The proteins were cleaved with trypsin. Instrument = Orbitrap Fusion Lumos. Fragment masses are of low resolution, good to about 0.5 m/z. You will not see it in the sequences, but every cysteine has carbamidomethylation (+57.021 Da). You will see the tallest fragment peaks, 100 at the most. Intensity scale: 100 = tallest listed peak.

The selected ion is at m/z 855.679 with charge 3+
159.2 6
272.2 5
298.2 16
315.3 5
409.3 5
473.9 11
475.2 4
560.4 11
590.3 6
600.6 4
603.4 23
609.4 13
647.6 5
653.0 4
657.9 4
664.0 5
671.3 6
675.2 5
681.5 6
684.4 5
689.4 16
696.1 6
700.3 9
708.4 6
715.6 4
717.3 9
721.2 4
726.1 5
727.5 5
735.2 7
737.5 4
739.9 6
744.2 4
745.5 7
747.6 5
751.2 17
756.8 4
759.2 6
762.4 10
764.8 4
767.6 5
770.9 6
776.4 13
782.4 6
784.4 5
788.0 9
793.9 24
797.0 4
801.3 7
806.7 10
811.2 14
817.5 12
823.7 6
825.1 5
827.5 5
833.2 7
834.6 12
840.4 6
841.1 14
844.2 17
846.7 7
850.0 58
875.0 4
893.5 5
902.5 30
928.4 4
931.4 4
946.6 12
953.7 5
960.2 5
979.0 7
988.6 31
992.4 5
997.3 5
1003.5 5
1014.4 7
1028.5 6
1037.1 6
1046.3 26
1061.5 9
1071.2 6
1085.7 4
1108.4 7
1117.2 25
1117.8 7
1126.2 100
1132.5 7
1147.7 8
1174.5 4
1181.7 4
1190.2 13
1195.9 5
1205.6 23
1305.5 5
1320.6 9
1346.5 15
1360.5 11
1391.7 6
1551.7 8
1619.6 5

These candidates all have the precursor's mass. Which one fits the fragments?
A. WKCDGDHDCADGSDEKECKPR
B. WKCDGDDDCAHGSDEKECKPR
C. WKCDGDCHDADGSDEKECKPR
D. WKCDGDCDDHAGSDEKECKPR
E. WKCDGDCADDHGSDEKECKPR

Answer A: WKCDGDHDCADGSDEKECKPR. Matched b and y ion counts: 34 for A, 28 for B, 31 for C, 29 for D and 28 for E.

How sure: near certain, 99%
Fragment assignments: y(2) = 272.2 | b(2)-17 = 298.2 | b(2) = 315.3 | y(6)^2+ = 409.3 | y(7)^2+ = 473.9 | y(4) = 560.4 | b(4) = 590.3 | y(10)^2+ = 603.4 | y(5) = 689.4 | b(12)-18^2+ = 700.3 | y(19)^3+ = 751.2 | b(6) = 762.4 | y(13)^2+ = 776.4 | y(20)^3+ = 793.9 | y(6) = 817.5 | prec-18^3+ = 850.0 | b(15)^2+ = 875.0 | y(15)^2+ = 902.5 | y(7) = 946.6 | y(16)^2+ = 960.2 | y(17)^2+ = 988.6 | b(17)^2+ = 1003.5 | b(8) = 1014.4 | y(18)^2+ = 1046.3 | y(8) = 1061.5 | y(19)-18^2+ = 1117.2 | y(19)^2+ = 1126.2 | b(19)^2+ = 1147.7 | b(9) = 1174.5 | y(20)^2+ = 1190.2 | y(10) = 1205.6 | y(11) = 1320.6 | b(11) = 1360.5 | y(12) = 1391.7 | y(13) = 1551.7 | b(14) = 1619.6